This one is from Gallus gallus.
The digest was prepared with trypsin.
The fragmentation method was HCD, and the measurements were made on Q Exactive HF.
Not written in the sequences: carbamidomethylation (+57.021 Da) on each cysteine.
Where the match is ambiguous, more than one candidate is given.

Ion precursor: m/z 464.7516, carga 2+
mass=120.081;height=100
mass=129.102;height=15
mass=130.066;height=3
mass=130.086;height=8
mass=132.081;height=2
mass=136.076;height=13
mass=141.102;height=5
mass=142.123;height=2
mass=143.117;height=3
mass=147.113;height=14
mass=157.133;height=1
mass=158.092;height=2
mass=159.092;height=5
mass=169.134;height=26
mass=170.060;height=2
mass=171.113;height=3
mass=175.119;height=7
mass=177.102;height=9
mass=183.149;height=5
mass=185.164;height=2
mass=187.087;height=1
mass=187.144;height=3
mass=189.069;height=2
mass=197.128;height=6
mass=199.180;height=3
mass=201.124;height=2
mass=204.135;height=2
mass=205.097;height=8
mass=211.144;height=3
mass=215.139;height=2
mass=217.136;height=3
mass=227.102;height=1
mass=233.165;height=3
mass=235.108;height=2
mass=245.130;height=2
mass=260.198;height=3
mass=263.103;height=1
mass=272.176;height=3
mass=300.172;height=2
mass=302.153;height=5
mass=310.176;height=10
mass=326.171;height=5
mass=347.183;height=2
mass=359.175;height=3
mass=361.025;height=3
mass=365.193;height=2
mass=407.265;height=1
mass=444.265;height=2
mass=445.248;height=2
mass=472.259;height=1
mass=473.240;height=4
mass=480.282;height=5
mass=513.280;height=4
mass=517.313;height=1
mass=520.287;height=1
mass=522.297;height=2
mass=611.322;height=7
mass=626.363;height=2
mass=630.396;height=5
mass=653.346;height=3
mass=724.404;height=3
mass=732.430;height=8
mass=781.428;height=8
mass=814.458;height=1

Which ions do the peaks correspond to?
120.081: imm(F)
129.102: y1-H2O+
130.086: y1-NH3+
136.076: imm(Y)
143.117: internal GL-CO
147.113: y1+
171.113: internal GL
177.102: a2+
187.087: b2-H2O+
189.069: internal MG
205.097: b2+
217.136: internal LM-CO
245.130: internal LM
300.172: b3-H2O+
302.153: internal GLM
310.176: y2+
359.175: internal GLMG
480.282: y4+
611.322: y5+
724.404: y6+
781.428: y7+

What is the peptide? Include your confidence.
FGLMGLYK
Certainty: 0.99